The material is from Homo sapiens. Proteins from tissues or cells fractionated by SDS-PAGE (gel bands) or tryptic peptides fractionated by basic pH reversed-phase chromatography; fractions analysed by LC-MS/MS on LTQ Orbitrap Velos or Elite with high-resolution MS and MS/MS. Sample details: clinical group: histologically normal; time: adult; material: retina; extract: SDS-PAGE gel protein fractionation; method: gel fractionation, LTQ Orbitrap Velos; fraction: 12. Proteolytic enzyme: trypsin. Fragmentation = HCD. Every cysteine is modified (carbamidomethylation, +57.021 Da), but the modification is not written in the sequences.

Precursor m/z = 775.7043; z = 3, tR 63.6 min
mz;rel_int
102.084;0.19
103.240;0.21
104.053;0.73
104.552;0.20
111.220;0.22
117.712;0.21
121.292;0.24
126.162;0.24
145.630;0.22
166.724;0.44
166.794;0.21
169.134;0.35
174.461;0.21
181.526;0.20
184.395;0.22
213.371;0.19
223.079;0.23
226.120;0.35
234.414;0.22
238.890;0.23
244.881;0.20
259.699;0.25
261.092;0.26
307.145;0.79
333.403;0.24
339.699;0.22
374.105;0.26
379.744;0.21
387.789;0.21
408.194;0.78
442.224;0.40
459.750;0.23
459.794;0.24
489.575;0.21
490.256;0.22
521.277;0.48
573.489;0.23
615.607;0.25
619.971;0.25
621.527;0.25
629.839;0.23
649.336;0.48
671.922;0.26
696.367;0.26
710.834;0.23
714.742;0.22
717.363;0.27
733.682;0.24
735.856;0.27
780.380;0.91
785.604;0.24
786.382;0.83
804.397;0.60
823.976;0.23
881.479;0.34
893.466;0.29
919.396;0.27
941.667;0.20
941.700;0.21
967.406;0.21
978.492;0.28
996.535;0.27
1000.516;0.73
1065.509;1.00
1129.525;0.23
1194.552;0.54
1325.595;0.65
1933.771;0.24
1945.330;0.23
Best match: PQISGFSSPVMEGDLMQLTCK (prob. 0.99)
Modifications: only the fixed ones | Calculated mass: 2324.0851 Da | Error: +2.6 ppm | Backbone bonds with an ion: 12 of 20 | From protein: Cell adhesion molecule 2 (CADM2, Q8N3J6) | Residues: 127-147
Assignments: 307.15 -> y2 | 408.19 -> y3 | 521.28 -> y4 | 649.34 -> y5 | 780.38 -> y6 | 893.47 -> y7 | 1065.51 -> y9 | 1194.55 -> y10 | 1325.60 -> y11 | 226.12 -> b2 | 717.36 -> b7 | 804.40 -> b8 | 1000.52 -> b10 | 786.38 -> b8-H2O | 261.09 -> internal ME | 104.05 -> imm. M